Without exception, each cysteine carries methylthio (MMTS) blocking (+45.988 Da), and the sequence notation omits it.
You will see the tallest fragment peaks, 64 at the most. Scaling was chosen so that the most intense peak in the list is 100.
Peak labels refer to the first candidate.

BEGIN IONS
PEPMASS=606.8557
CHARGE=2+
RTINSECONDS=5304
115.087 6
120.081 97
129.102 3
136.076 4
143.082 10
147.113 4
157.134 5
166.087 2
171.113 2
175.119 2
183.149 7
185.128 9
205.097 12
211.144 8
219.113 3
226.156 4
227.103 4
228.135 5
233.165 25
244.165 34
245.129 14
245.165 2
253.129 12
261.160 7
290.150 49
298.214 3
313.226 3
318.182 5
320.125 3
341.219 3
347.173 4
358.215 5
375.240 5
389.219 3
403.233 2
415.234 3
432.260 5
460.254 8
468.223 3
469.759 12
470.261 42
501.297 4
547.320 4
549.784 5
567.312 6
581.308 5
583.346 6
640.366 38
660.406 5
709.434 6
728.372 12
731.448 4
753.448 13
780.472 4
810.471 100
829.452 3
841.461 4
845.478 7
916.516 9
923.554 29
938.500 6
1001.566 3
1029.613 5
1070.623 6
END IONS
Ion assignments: 147.113 = y1 +K; 244.165 = y2 +P; 470.261 = y4 +PE; 583.346 = y5 +L; 640.366 = y6 +G; 753.448 = y7 +I; 810.471 = y8 +G; 923.554 = y9 +I; 1070.623 = y10 +F; 143.082 = b2 +AA; 290.150 = b3 +F; 403.233 = b4 +I; 460.254 = b5 +G; 129.102 = y1-H2O; 226.156 = y2-H2O; 115.087 = a2; 375.240 = a4; 432.260 = a5; 171.113 = int. IG; 183.149 = int. LP-CO; 211.144 = int. LP; 219.113 = int. AF; 227.103 = int. PE; 228.135 = int. GIG; 233.165 = int. FI-CO; 261.160 = int. FI; 318.182 = int. FIG; 341.219 = int. IGIG; 389.219 = int. AFIG; 120.081 = Imm-F
Top candidate: AAFIGIGLPEPK
How sure: 0.99
Alternatives: none found
PTMs: none | Formula: C58H93N13O15 | Monoisotopic mass: 1211.6914 Da | Mass error: +4.5 ppm | Matched intensity: 74% | Bonds covered: 9 of 11 | Source protein: Dihydropyrimidine dehydrogenase [NADP(+)] (Dpyd, O89000) | Position in protein: 278-289 | Protein's organism: Rattus norvegicus | Order not shown by the fragments: P9-E10
Another precursor seems to contribute: ALLANALTSALR, charge 2, m/z 607.37; its peaks: 175.119 = y1; 185.128 = b2; 298.214 = b3; 547.320 = y5; 660.406 = y6; 845.478 = y8; 916.516 = y9

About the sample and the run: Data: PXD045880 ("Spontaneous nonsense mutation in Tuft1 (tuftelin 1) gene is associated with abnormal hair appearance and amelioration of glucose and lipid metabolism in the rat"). Taxon: Rattus norvegicus. The sample: strain: BXH6 recombinant inbred; material: liver; genotype: Tuft1 nonsense mutant. Proteolysis: trypsin. Fragment spectra were generated by HCD and measured on Orbitrap Exploris 480.